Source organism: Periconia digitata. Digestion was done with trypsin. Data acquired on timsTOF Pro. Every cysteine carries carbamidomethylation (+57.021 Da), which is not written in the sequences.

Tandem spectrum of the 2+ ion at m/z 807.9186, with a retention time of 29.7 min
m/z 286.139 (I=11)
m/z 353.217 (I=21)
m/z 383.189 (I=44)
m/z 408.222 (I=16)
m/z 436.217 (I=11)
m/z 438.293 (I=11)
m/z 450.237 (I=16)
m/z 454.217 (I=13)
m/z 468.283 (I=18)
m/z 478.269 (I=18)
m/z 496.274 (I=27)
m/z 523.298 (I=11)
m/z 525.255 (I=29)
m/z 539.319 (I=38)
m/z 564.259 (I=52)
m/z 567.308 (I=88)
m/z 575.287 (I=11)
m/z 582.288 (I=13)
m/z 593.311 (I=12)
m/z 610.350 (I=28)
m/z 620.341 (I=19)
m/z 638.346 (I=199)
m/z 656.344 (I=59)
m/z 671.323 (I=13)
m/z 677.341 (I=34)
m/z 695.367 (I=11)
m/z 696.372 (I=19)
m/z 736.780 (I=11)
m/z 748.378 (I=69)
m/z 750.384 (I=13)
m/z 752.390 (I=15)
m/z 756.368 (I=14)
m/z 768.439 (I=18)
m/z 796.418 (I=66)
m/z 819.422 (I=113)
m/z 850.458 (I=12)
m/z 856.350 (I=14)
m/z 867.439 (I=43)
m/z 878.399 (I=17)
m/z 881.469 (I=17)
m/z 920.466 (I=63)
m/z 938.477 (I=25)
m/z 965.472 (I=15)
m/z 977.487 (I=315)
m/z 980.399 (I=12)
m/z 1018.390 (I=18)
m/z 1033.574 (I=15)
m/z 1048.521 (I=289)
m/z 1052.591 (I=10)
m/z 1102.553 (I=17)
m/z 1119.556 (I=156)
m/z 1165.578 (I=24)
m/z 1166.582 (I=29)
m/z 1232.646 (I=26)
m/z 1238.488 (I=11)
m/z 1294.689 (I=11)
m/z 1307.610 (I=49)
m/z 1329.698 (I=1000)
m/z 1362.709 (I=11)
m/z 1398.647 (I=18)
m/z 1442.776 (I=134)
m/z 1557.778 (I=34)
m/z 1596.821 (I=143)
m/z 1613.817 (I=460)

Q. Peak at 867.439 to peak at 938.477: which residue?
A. Peak-to-peak difference 71.038; matches alanine (A), residue mass 71.037.

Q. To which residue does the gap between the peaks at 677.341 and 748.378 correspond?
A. Observed difference: 71.037. Matching residue: alanine (A). Residue mass: 71.037.

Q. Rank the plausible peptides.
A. GDLPLAAGTAALDQSSK
P(correct): 0.99

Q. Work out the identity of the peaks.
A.
- b3, 286.139
- int. PLAA, 353.217
- b4, 383.189
- b5-H2O, 478.269
- b5, 496.274
- a6, 539.319
- y5, 564.259
- b6, 567.308
- a7, 610.350
- b7-H2O, 620.341
- b7, 638.346
- y14-H2O++, 656.344
- y6, 677.341
- b8, 695.367
- y7, 748.378
- b9, 796.418
- y8, 819.422
- b10, 867.439
- y9, 920.466
- b11, 938.477
- y10, 977.487
- b12-H2O, 1033.574
- y11, 1048.521
- y12-NH3, 1102.553
- y12, 1119.556
- b13, 1166.582
- y13, 1232.646
- y14, 1329.698
- y15, 1442.776
- y16, 1557.778